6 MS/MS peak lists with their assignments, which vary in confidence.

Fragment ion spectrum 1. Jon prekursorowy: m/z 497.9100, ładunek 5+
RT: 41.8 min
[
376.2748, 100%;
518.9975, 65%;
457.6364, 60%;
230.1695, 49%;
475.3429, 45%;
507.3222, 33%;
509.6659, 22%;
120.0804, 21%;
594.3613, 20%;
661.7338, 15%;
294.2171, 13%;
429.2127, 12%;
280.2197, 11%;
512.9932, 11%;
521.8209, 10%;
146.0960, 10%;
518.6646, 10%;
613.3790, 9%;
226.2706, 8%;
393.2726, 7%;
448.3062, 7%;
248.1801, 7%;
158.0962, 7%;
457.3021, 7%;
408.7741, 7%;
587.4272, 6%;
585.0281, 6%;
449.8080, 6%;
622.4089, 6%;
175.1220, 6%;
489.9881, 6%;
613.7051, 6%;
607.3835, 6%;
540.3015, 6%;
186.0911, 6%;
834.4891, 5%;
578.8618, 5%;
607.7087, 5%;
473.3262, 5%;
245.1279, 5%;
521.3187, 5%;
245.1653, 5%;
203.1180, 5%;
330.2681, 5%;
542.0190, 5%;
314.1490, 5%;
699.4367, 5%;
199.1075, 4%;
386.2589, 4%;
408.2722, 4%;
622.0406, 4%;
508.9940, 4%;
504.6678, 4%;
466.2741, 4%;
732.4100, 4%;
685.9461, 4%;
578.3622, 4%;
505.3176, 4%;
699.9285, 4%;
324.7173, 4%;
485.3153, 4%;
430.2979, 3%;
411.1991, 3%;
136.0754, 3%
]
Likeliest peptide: [TMT6plex]-K[TMT6plex]PTLDK[TMT6plex]PSPET[Dehydrated]FVK[TMT6plex] (more likely than not); else [TMT6plex]-K[TMT6plex]PTLDK[TMT6plex]PSPE[Dehydrated]TFVK[TMT6plex] (less likely); else [TMT6plex]-K[TMT6plex]PTLDK[TMT6plex]PS[Dehydrated]PETFVK[TMT6plex] (less likely)
Interpreted peaks (best match): imm. F at 120.0804, internal-PT at 199.1075, tag ion at 230.1695, b(1)²⁺ at 294.2171, y(1) at 376.2748, b(4)²⁺ at 449.8080, b(6)³⁺ at 457.6364, y(6)²⁺ at 466.2741, y(2) at 475.3429, b(7)³⁺ at 489.9881, b(5)²⁺ at 507.3222, b(8)³⁺ at 518.9975, b(1) at 587.4272, b(10)³⁺ at 594.3613, b(11)³⁺ at 622.0406, y(3) at 622.4089, b(6)²⁺ at 685.9461, y(5) at 834.4891

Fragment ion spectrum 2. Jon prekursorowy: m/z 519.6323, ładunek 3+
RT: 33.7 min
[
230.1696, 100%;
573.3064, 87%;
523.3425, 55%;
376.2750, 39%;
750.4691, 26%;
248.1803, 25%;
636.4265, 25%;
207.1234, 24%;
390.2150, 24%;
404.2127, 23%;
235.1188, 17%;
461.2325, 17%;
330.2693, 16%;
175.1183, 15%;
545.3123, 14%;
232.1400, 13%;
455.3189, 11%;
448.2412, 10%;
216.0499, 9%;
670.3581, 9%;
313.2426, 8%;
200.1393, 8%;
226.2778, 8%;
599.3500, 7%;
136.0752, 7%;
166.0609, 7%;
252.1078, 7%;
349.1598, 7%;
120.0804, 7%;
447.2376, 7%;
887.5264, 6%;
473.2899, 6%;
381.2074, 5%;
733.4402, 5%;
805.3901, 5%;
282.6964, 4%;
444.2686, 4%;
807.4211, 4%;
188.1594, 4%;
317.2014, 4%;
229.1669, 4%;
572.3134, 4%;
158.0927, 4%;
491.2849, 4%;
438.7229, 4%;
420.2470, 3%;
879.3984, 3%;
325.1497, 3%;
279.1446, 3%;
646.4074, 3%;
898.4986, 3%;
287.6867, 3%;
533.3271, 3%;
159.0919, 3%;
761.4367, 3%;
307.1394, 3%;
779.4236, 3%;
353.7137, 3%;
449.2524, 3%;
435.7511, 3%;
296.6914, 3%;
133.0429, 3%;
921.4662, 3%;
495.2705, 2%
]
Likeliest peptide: [TMT6plex]-DK[Succinyl]PHNIFK[TMT6plex] (highly likely)
Interpreted peaks: imm. F at 120.0804, internal-PH-CO at 207.1234, tag ion at 230.1696, internal-PH at 235.1188, internal-HN at 252.1078, a(1) at 317.2014, internal-PHN at 349.1598, y(1) at 376.2750, b(4)²⁺ at 404.2127, y(5)-NH3²⁺ at 435.7511, y(5)²⁺ at 444.2686, b(5)²⁺ at 461.2325, y(2) at 523.3425, a(2) at 545.3123, b(2) at 573.3064, y(3) at 636.4265, b(3) at 670.3581, y(4)-NH3 at 733.4402, y(4) at 750.4691, a(4) at 779.4236, b(4) at 807.4211, y(5) at 887.5264, b(5) at 921.4662

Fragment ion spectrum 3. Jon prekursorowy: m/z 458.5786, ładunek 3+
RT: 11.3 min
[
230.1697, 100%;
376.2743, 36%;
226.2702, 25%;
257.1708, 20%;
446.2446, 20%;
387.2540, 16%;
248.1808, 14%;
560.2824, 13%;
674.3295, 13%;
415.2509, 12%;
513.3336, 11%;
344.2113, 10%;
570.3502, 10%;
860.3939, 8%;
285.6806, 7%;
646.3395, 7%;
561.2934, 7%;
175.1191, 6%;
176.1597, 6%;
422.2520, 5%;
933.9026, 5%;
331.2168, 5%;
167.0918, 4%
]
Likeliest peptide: [TMT6plex]-TDNNEGHK[TMT6plex] at M+1 (almost certain)
Interpreted peaks: tag ion at 230.1697, y(2)²⁺ at 257.1708, y(3)²⁺ at 285.6806, b(1) at 331.2168, y(1) at 376.2743, b(2) at 446.2446, y(2) at 513.3336, b(3) at 560.2824, y(3) at 570.3502, b(4) at 674.3295, b(6) at 860.3939

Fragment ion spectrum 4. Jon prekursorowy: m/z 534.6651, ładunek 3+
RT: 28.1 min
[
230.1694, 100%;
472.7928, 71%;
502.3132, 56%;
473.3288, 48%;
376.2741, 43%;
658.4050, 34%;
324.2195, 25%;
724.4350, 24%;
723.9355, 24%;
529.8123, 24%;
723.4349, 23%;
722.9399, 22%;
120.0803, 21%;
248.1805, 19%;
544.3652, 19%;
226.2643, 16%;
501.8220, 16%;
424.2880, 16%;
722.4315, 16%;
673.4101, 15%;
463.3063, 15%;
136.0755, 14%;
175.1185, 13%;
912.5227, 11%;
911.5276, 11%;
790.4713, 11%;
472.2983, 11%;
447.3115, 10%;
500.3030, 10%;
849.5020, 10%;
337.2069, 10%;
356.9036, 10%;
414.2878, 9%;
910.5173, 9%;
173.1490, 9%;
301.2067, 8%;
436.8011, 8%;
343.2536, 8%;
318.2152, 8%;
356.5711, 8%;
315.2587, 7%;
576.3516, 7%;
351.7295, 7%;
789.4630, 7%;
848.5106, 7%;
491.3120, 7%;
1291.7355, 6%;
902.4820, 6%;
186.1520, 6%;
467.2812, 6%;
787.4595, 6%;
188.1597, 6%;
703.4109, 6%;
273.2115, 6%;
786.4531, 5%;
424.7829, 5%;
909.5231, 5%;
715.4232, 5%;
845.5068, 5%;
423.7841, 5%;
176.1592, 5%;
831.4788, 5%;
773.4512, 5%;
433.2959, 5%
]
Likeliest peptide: [TMT6plex]-LK[TMT6plex]EN[Deamidated]NAPK[TMT6plex] (highly likely)
Interpreted peaks: tag ion at 230.1694, a(1) at 315.2587, b(1) at 343.2536, y(1) at 376.2741, b(4)²⁺ at 472.7928, y(2) at 473.3288, b(5)²⁺ at 529.8123, y(3) at 544.3652, y(4) at 658.4050, y(6) at 902.4820

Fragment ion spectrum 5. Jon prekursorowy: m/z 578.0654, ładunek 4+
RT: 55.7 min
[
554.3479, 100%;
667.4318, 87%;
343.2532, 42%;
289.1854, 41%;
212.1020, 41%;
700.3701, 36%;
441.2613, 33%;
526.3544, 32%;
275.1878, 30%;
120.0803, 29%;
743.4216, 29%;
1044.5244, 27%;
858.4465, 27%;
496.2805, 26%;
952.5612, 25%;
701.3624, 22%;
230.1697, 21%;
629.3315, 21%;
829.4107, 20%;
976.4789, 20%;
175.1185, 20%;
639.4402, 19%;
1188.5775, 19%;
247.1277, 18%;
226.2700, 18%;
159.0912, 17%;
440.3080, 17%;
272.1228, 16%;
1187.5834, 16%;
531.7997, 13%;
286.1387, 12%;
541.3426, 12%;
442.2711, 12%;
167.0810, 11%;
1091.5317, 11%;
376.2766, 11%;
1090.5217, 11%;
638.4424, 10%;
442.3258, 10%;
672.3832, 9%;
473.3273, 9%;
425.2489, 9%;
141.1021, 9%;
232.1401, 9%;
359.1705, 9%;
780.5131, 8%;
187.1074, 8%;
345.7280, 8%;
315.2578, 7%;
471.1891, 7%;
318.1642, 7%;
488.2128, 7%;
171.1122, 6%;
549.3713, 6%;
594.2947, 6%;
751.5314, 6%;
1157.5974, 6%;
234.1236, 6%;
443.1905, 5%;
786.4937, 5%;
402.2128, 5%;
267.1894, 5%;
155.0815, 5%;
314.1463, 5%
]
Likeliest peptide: [TMT6plex]-PGGLLLGDVAPNFEANT[Dehydrated]TVGR (about even); else [TMT6plex]-PGGLLLGDVAPNFEANTT[Dehydrated]VGR (about even)
Interpreted peaks (best match): imm. F at 120.0803, y(1) at 175.1185, tag ion at 230.1697, y(2) at 232.1401, internal-GDV at 272.1228, internal-LGD at 286.1387, internal-PNF at 359.1705, b(3) at 441.2613, internal-PNFE at 488.2128, a(4) at 526.3544, b(4) at 554.3479, y(11)²⁺ at 594.2947, y(6) at 629.3315, a(5) at 639.4402, b(5) at 667.4318, y(7) at 700.3701, b(6) at 780.5131, y(8) at 829.4107, b(8) at 952.5612, y(9) at 976.4789, y(10) at 1090.5217, y(10) isotope at 1091.5317, y(11) at 1187.5834, y(11) isotope at 1188.5775

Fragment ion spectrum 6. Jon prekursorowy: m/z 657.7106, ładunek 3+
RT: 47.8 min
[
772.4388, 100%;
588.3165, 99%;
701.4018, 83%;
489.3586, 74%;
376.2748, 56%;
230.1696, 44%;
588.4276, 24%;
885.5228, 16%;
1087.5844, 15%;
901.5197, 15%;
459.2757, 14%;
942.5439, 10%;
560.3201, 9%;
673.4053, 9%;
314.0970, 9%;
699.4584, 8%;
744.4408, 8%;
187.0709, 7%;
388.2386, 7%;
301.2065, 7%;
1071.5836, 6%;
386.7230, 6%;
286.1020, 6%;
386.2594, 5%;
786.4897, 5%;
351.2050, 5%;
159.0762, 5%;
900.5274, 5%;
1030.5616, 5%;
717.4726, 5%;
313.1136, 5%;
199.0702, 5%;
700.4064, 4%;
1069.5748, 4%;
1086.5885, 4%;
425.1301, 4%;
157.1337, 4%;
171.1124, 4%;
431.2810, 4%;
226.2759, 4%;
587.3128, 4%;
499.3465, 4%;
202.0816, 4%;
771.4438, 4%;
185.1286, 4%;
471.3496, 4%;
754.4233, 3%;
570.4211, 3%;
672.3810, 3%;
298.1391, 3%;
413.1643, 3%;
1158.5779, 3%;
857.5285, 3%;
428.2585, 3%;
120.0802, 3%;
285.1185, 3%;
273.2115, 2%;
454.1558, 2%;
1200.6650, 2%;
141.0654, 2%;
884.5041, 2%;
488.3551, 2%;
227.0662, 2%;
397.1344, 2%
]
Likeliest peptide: [TMT6plex]-ASAELALGENS[Dehydrated]EVLK[TMT6plex] (highly likely); else [TMT6plex]-ASAELALGENSE[Dehydrated]VLK[TMT6plex] (less likely)
Interpreted peaks (best match): internal-SA-H2O at 141.0654, internal-LA-CO at 157.1337, internal-SA at 159.0762, internal-LG at 171.1124, internal-LA at 185.1286, internal-GE at 187.0709, internal-S[Dehydrated]E at 199.0702, tag ion at 230.1696, a(1) at 273.2115, internal-S[Dehydrated]EV at 298.1391, b(1) at 301.2065, internal-ENS[Dehydrated] at 313.1136, y(1) at 376.2748, b(2) at 388.2386, a(3) at 431.2810, b(3) at 459.2757, y(2)-H2O at 471.3496, y(2) at 489.3586, a(4) at 560.3201, b(4) at 588.3165, y(3) at 588.4276, a(5) at 673.4053, y(4)-H2O at 699.4584, b(5) at 701.4018, y(4) at 717.4726, a(6) at 744.4408, b(6)-H2O at 754.4233, b(6) at 772.4388, y(5) at 786.4897, a(7) at 857.5285, b(7) at 885.5228, y(6) at 900.5274, b(8) at 942.5439, y(8)-NH3 at 1069.5748, b(9) at 1071.5836, y(8) at 1086.5885

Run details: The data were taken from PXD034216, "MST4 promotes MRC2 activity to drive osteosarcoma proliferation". The sample was obtained from Homo sapiens. Recorded for this sample: strain: SaOS-2; material: osteosarcoma cells; tmt mix: MST4 overexpression and empty vector control, three replicates each. Digested with trypsin. Instrument: Orbitrap Fusion (fragmentation by HCD).